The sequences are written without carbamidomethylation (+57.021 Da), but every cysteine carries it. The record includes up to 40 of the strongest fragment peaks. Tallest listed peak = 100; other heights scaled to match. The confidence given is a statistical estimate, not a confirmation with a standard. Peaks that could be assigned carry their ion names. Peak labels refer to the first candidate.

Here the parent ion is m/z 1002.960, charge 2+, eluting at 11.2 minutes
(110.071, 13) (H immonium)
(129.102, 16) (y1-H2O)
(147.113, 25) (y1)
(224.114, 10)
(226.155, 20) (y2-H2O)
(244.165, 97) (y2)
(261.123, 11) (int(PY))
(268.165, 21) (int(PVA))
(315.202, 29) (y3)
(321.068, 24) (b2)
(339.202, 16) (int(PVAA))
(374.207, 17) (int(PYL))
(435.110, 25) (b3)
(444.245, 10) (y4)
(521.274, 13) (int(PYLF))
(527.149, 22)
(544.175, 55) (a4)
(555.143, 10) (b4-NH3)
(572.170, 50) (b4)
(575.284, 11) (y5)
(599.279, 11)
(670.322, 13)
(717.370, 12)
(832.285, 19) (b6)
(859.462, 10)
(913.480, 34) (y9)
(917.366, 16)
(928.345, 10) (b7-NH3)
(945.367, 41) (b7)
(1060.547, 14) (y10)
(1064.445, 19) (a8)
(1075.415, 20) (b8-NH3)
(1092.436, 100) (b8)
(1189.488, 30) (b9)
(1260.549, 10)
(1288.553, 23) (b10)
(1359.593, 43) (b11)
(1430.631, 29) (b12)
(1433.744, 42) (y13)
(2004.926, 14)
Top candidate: CCNHPYLFPVAAMEAPK, 0.99
PTMs: only the fixed ones
Molecular formula: C89H133N23O24S3
Share of listed intensity explained: 88%
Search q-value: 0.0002
Measured neutral mass: 2003.905 Da

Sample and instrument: The sample: material: cells. Proteins were subjected to digestion with trypsin. What were the spectra measured on? Orbitrap Fusion Lumos.